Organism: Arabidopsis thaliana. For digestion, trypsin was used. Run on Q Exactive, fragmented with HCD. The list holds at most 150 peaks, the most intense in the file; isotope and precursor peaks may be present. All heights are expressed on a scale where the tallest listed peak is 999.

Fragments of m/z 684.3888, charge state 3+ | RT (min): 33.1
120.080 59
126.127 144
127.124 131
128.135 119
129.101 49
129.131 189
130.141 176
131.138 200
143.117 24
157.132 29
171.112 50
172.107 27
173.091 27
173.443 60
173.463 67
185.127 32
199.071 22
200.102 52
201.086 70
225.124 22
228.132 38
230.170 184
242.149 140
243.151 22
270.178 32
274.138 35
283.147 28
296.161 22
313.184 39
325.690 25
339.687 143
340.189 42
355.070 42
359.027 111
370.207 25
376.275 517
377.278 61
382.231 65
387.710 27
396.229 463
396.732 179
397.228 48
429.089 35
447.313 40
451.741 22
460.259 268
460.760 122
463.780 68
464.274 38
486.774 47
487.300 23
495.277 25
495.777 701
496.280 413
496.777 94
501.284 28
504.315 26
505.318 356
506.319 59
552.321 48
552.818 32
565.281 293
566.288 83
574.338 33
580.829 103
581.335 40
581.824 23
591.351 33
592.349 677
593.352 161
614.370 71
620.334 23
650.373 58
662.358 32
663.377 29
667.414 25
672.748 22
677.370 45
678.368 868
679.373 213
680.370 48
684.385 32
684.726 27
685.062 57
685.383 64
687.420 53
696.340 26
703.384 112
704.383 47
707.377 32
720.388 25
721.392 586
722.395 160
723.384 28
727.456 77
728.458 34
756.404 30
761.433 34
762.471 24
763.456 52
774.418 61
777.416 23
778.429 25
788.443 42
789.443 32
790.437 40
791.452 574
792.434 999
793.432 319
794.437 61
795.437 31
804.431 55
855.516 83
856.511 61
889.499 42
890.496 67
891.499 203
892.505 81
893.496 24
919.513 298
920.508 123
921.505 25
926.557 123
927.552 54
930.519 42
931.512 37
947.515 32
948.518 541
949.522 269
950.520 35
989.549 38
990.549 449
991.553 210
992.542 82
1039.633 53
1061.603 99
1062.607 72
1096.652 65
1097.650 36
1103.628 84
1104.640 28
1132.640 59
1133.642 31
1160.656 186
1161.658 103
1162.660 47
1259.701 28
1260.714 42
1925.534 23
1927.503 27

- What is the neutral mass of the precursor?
  2050.145 Da, the result of (m/z minus 1.00728) times 3.

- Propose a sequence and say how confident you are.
  1. (tmt)-TSM(ox)LLQALGVAESEK(tmt) | 99%

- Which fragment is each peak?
  126.127 → tag reporter
127.124 → tag reporter
128.135 → tag reporter
129.131 → tag reporter
130.141 → tag reporter
131.138 → tag reporter
143.117 → int. LG-CO
157.132 → int. AL-CO
171.112 → int. LG
172.107 → int. QA-CO
173.091 → int. AE-CO
185.127 → int. AL
200.102 → int. QA
201.086 → int. AE
228.132 → int. GVA
230.170 → tag ion
242.149 → int. LQ
243.151 → int. LQ 13C
270.178 → int. LGV
370.207 → int. QALG
376.275 → y1
377.278 → y1 13C
387.710 → y5-H2O 2+
501.284 → b3-CH4SO
505.318 → y2
506.319 → y2 13C
565.281 → b3
566.288 → b3 13C
574.338 → y3-H2O
592.349 → y3
593.352 → y3 13C
614.370 → b4-CH4SO
650.373 → a4
678.368 → b4
679.373 → b4 13C
680.370 → b4 13C2
684.385 → p 3+
703.384 → y4-H2O
704.383 → y4-H2O 13C
721.392 → y4
722.395 → y4 13C
727.456 → b5-CH4SO
728.458 → b5-CH4SO 13C
763.456 → a5
774.418 → y5-H2O
791.452 → b5
792.434 → y5
793.432 → y5 13C
794.437 → y5 13C2
795.437 → y5 13C3
855.516 → b6-CH4SO
891.499 → y6
892.505 → y6 13C
919.513 → b6
920.508 → b6 13C
921.505 → b6 13C2
948.518 → y7
949.522 → y7 13C
950.520 → y7 13C2
990.549 → b7
991.553 → b7 13C
1039.633 → b8-CH4SO
1061.603 → y8
1062.607 → y8 13C
1096.652 → b9-CH4SO
1097.650 → b9-CH4SO 13C
1103.628 → b8
1104.640 → b8 13C
1132.640 → y9
1133.642 → y9 13C
1160.656 → b9
1161.658 → b9 13C
1162.660 → b9 13C2

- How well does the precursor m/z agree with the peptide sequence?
  Error in ppm: +2.9 (calculated m/z 684.3868).

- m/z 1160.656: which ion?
  The peak at m/z 1160.656 belongs to b9, i.e. the first 9 residues (TSMLLQALG), charge 1+.

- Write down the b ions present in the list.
  b3, b4, b5, b6, b7, b8 and b9.